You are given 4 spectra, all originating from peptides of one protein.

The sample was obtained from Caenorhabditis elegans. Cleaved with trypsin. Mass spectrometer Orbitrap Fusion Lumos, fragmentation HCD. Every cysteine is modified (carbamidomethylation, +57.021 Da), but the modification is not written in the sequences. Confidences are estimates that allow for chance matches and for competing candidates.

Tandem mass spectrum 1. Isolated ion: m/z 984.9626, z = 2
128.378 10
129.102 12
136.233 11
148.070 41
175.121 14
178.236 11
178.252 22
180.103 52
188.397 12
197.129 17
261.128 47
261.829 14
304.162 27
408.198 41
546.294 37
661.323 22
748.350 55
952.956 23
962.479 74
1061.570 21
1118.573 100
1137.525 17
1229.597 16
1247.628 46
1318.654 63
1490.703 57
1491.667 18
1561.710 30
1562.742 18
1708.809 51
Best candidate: LM(+15.99)FAGDAEGVTISDIEER (confidence 0.99)
Matched peaks:
128.378 10 ?
129.102 12 ?
136.233 11 ?
148.070 41 ?
175.121 14 y1
178.236 11 ?
178.252 22 ?
180.103 52 ?
188.397 12 ?
197.129 17 b2-CH4SO
261.128 47 b2
261.829 14 ?
304.162 27 y2
408.198 41 b3
546.294 37 y4
661.323 22 y5
748.350 55 y6
952.956 23 ?
962.479 74 y8
1061.570 21 ?
1118.573 100 y10
1137.525 17 ?
1229.597 16 y11-H2O
1247.628 46 y11
1318.654 63 y12
1490.703 57 y14
1491.667 18 ?
1561.710 30 ?
1562.742 18 ?
1708.809 51 y16

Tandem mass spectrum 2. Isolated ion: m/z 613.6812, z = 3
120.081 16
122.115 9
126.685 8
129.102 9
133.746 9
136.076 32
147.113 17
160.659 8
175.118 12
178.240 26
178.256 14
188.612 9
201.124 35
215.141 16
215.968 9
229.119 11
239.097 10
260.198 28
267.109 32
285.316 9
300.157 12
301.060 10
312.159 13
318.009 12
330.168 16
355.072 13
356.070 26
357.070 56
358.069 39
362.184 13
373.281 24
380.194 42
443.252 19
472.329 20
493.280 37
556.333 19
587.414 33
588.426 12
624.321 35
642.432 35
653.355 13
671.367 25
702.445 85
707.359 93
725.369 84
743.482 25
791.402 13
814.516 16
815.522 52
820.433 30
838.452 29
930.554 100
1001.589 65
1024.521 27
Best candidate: EHLLMTLADLDTLLIK (confidence 0.98)
Matched peaks:
120.081 16 ?
122.115 9 ?
126.685 8 ?
129.102 9 y1-H2O
133.746 9 ?
136.076 32 ?
147.113 17 y1
160.659 8 ?
175.118 12 ?
178.240 26 ?
178.256 14 ?
188.612 9 ?
201.124 35 DL-CO internal
215.141 16 TL internal
215.968 9 ?
229.119 11 DL internal
239.097 10 ?
260.198 28 y2
267.109 32 b2
285.316 9 ?
300.157 12 LAD internal
301.060 10 ?
312.159 13 LDT-H2O internal
318.009 12 ?
330.168 16 LDT internal
355.072 13 ?
356.070 26 ?
357.070 56 ?
358.069 39 ?
362.184 13 b3-H2O
373.281 24 y3
380.194 42 b3
443.252 19 LDTL internal
472.329 20 ?
493.280 37 b4
556.333 19 ?
587.414 33 y5
588.426 12 ?
624.321 35 b5
642.432 35 ?
653.355 13 ?
671.367 25 ?
702.445 85 y6
707.359 93 b6-H2O
725.369 84 b6
743.482 25 ?
791.402 13 ?
814.516 16 ?
815.522 52 y7
820.433 30 b7-H2O
838.452 29 b7
930.554 100 y8
1001.589 65 y9
1024.521 27 b9

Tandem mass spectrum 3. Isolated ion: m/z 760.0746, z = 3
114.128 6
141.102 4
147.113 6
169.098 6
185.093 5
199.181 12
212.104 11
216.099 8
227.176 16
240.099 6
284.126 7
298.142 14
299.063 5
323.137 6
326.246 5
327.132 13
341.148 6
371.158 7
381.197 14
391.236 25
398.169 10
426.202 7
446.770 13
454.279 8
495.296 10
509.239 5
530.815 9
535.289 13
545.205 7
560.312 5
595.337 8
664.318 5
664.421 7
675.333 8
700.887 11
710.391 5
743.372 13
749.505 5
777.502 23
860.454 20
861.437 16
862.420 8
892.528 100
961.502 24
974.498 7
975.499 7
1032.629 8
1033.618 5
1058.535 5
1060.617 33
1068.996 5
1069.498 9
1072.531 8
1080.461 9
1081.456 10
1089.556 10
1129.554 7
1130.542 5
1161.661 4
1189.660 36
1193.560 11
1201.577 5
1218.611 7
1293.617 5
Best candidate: SPIRPIIDPAEQTVPEGSPFK (confidence 0.99)
Matched peaks:
114.128 6 ?
141.102 4 PA-CO internal
147.113 6 y1
169.098 6 PA internal
185.093 5 b2
199.181 12 II-CO internal
212.104 11 ?
216.099 8 ?
227.176 16 II internal
240.099 6 ?
284.126 7 DPA internal
298.142 14 PAE internal
299.063 5 ?
323.137 6 ?
326.246 5 ?
327.132 13 ?
341.148 6 ?
371.158 7 PEGS internal
381.197 14 y7(2+)
391.236 25 y3
398.169 10 ?
426.202 7 PAEQ internal
446.770 13 b8(2+)
454.279 8 b4
495.296 10 b9(2+)
509.239 5 ?
530.815 9 b10(2+)
535.289 13 y5
545.205 7 ?
560.312 5 ?
595.337 8 b11(2+)
664.318 5 ?
664.421 7 b6
675.333 8 ?
700.887 11 b13-H2O(2+)
710.391 5 ?
743.372 13 y7-H2O
749.505 5 a7
777.502 23 b7
860.454 20 y8
861.437 16 ?
862.420 8 ?
892.528 100 b8
961.502 24 y9
974.498 7 ?
975.499 7 ?
1032.629 8 a10
1033.618 5 ?
1058.535 5 ?
1060.617 33 b10
1068.996 5 ?
1069.498 9 ?
1072.531 8 y10-NH3
1080.461 9 ?
1081.456 10 ?
1089.556 10 y10
1129.554 7 ?
1130.542 5 ?
1161.661 4 a11
1189.660 36 b11
1193.560 11 ?
1201.577 5 y11-NH3
1218.611 7 y11
1293.617 5 ?

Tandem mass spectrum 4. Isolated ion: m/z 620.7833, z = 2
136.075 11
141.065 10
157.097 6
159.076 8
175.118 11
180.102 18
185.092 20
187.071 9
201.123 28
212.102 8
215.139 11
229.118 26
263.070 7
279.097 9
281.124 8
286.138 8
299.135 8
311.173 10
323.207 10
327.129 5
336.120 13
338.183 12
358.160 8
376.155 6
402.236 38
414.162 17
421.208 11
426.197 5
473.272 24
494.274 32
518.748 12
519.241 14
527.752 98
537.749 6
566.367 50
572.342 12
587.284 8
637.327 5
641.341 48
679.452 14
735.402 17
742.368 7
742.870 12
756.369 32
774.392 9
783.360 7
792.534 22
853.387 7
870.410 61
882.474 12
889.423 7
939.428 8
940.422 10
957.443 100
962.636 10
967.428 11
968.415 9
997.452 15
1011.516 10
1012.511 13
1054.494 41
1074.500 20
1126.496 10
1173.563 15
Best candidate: ADPSNDFGVYR (confidence 0.99)
Matched peaks:
136.075 11 immonium Y
141.065 10 ?
157.097 6 GV internal
159.076 8 a2
175.118 11 y1
180.102 18 ?
185.092 20 PS internal
187.071 9 b2
201.123 28 ?
212.102 8 ?
215.139 11 ?
229.118 26 ?
263.070 7 ?
279.097 9 ?
281.124 8 PSN-H2O internal
286.138 8 ?
299.135 8 PSN internal
311.173 10 ?
323.207 10 ?
327.129 5 ?
336.120 13 ?
338.183 12 y2
358.160 8 ?
376.155 6 ?
402.236 38 ?
414.162 17 DPSN internal
421.208 11 ?
426.197 5 ?
473.272 24 ?
494.274 32 y4
518.748 12 y9-H2O(2+)
519.241 14 y9-NH3(2+)
527.752 98 y9(2+)
537.749 6 ?
566.367 50 ?
572.342 12 ?
587.284 8 ?
637.327 5 ?
641.341 48 y5
679.452 14 ?
735.402 17 ?
742.368 7 ?
742.870 12 ?
756.369 32 y6
774.392 9 ?
783.360 7 ?
792.534 22 ?
853.387 7 y7-NH3
870.410 61 y7
882.474 12 ?
889.423 7 ?
939.428 8 y8-H2O
940.422 10 y8-NH3
957.443 100 y8
962.636 10 ?
967.428 11 ?
968.415 9 ?
997.452 15 ?
1011.516 10 ?
1012.511 13 ?
1054.494 41 y9
1074.500 20 ?
1126.496 10 ?
1173.563 15 ?
Looks chimeric with: VEEFYVAPSAK [z=2] - 229.118 b2; 358.160 b3; 402.236 y4; 473.272 y5; 572.342 y6; 735.402 y7; 882.474 y8; 1011.516 y9

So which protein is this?
Basement membrane proteoglycan (unc-52, Q06561).